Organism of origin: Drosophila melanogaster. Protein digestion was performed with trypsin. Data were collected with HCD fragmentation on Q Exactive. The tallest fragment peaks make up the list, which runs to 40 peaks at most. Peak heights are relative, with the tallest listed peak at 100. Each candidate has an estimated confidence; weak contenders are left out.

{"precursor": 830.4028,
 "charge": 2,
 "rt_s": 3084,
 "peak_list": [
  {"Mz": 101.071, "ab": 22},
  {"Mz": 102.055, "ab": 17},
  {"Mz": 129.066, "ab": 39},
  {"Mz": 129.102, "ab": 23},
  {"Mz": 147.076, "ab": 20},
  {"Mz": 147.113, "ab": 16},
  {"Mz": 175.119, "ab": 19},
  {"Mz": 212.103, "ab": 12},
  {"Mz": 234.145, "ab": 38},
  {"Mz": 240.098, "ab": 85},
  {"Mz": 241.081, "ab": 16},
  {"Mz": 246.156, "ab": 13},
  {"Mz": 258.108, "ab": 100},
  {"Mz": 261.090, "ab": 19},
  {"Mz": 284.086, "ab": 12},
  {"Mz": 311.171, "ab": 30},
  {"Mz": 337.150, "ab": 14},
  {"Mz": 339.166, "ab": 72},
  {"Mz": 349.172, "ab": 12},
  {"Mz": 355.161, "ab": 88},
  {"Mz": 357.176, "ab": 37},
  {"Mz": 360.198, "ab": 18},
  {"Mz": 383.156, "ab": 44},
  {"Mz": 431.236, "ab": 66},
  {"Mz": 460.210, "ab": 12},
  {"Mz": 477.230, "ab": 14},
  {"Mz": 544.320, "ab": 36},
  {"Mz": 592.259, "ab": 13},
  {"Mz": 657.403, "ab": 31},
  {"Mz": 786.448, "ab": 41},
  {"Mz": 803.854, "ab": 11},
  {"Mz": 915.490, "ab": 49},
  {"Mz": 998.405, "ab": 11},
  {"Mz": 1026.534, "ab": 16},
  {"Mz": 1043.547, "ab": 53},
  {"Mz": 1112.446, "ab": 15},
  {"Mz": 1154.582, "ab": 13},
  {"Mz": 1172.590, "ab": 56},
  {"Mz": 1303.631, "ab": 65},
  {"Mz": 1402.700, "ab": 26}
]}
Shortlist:
1. EQVMEQEELIANAR: 0.99
Mods: none | Chemical formula: C68H114N20O26S | Theoretical neutral mass: 1658.7934 Da | Explained intensity: 66% | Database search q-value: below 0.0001 | Species: Drosophila melanogaster | Stretches of unproven order: E1-Q2
Ion assignments: Q immonium 101.071 | a1 102.055 | y1 175.119 | b2-H2O 240.098 | b2-NH3 241.081 | y2 246.156 | b2 258.108 | int. ME 261.090 | b3-H2O 339.166 | b3 357.176 | y3 360.198 | y4 431.236 | y5 544.320 | y6 657.403 | y7 786.448 | y8 915.490 | y9 1043.547 | y10-H2O 1154.582 | y10 1172.590 | y11 1303.631 | y12 1402.700